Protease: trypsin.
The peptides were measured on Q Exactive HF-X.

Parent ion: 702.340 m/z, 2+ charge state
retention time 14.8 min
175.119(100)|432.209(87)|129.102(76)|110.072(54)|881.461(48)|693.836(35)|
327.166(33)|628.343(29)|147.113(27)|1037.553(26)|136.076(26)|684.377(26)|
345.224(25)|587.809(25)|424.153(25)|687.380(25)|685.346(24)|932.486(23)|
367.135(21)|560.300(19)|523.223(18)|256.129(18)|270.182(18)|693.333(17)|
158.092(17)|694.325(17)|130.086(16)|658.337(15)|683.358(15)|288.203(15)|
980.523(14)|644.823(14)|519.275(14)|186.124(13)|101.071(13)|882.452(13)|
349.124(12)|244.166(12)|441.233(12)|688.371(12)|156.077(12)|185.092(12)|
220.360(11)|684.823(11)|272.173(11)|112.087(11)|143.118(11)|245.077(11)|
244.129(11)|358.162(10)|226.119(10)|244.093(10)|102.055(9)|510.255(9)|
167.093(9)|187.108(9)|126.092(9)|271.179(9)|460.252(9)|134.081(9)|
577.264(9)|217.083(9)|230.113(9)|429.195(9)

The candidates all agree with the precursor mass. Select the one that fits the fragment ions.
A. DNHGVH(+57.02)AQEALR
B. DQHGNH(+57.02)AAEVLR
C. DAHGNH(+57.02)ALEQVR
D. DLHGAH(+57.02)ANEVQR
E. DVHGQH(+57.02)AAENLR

A
The b and y ion matches total 13 for A, 4 for B, 2 for C, 2 for D and 3 for E.

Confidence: probable, 90%
Fragment matches:
175.119 y1
288.203 y2
687.380 y6
881.461 y7
441.233 y7^2+
980.523 y8
1037.553 y9
519.275 y9^2+
587.809 y10^2+
644.823 y11^2+
367.135 b3
424.153 b4
523.223 b5
158.092 y1-17
271.179 y2-17
349.124 b3-18
693.333 precursor-18^2+
693.836 precursor-17^2+
101.071 immonium Q
102.055 immonium E
110.072 immonium H
112.087 immonium R-17